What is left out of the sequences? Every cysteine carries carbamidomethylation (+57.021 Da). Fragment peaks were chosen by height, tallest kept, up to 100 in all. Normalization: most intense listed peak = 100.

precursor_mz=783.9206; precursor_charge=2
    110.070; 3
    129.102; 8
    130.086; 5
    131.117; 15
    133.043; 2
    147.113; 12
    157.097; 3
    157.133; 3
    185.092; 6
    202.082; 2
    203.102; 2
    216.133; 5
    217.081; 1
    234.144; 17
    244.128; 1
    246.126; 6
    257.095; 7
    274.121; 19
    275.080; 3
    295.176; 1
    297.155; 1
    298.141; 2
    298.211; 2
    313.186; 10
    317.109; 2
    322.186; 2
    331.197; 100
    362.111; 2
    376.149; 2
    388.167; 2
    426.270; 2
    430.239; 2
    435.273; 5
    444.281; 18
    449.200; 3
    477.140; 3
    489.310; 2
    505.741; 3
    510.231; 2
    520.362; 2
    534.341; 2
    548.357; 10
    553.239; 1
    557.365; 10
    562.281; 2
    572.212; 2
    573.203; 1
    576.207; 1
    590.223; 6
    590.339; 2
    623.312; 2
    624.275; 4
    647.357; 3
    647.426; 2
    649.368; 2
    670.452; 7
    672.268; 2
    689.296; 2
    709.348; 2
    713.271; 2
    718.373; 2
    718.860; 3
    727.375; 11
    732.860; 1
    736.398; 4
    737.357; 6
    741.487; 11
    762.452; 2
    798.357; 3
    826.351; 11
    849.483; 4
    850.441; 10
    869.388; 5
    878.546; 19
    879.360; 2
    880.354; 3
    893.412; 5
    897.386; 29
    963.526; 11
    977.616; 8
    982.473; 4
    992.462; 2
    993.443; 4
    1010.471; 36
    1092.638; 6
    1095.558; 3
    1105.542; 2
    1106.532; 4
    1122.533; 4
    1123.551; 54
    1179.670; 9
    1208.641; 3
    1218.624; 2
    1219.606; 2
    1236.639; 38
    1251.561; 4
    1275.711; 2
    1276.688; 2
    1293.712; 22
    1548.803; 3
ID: LCNSDVHAILLPSK
Posterior probability: 99%
Also possible: none
Mods: only the fixed ones | Formula: C68H115N19O21S | Bonds covered: 13 of 13 | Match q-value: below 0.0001 | Source protein: Uncharacterized protein (SMACR_06385, A0A8S8ZIQ0) | Residues whose order the peaks leave open: none
Peak assignments:
110.070 imm H
129.102 y1-H2O
130.086 y1-NH3
133.043 imm C(cam)
147.113 y1
157.097 internal PS-CO
185.092 internal PS
202.082 internal NS
216.133 y2-H2O
234.144 y2
246.126 a2
274.121 b2
275.080 internal CN
298.211 internal AIL
313.186 y3-H2O
317.109 internal NSD
322.186 internal HAI
331.197 y3
362.111 internal CNS
388.167 b3
426.270 y4-H2O
435.273 internal HAIL
444.281 y4
449.200 b8(2+)
477.140 internal CNSD
489.310 y9(2+)
505.741 b9(2+)
557.365 y5
562.281 b10(2+)
572.212 b5-H2O
590.223 b5
590.339 y11(2+)
647.357 y12(2+)
670.452 y6
672.268 b6-NH3
689.296 b6
718.373 y13-H2O(2+)
718.860 y13-NH3(2+)
727.375 y13(2+)
741.487 y7
798.357 a7
826.351 b7
869.388 a8
878.546 y8
880.354 b8-NH3
897.386 b8
977.616 y9
982.473 a9
992.462 b9-H2O
993.443 b9-NH3
1010.471 b9
1092.638 y10
1095.558 a10
1105.542 b10-H2O
1106.532 b10-NH3
1123.551 b10
1179.670 y11
1208.641 a11
1218.624 b11-H2O
1219.606 b11-NH3
1236.639 b11
1275.711 y12-H2O
1276.688 y12-NH3
1293.712 y12

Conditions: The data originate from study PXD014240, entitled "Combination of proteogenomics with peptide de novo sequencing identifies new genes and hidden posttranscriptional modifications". Species: Sordaria macrospora. Conditions of this sample: strain: R19027 (wild type); genotype: wild type; genome: PRJNA391581; material: mycelium; time: 7 days; medium: BMM liquid medium; method: trypsin digestion, pH 8. Proteins were proteolysed with trypsin.